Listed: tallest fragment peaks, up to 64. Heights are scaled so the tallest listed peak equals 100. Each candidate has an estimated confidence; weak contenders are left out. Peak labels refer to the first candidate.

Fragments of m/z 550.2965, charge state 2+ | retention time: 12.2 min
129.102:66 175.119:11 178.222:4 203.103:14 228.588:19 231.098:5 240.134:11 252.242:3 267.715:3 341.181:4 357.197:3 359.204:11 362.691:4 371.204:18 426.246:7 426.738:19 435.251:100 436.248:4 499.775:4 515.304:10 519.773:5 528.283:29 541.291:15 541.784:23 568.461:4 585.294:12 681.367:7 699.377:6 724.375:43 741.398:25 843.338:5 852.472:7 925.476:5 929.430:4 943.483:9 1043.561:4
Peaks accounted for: 175.119 y1, 359.204 y3, 515.304 y4, 435.251 y7++, 499.775 y8++, 231.098 b2, 585.294 b5, 741.398 b6, 371.204 b6++, 925.476 b8, 852.472 y7-NH3, 426.246 y7-H2O++, 426.738 y7-NH3++, 341.181 b3-H2O, 724.375 b6-NH3, 362.691 b6-NH3++, 203.103 a2, 541.291 precursor-H2O++, 541.784 precursor-NH3++
Ranking:
1) TEKPERPSR (99%)
Modifications: none
Calculated monoisotopic mass: 1098.5782 Da
Mass error: +0.3 ppm
Intensity explained: 64%
Cleavages seen: 5 of 8
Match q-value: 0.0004
Species: Homo sapiens
Observed mass: 1098.578 Da
Order not fixed by the main ion series: K3-E5, P7-S8

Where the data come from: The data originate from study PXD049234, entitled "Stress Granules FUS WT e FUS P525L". The biological source of the sample is Homo sapiens. Conditions of this sample: material: stress granule immunoprecipitate; genotype: FUS wild type; treatment: anti-GFP pull-down (GFP-G3BP1); stress: sodium arsenite 0.5 mM. Enzyme used for proteolysis: trypsin. The instrument in this experiment was Orbitrap Exploris 480; ions were fragmented by HCD.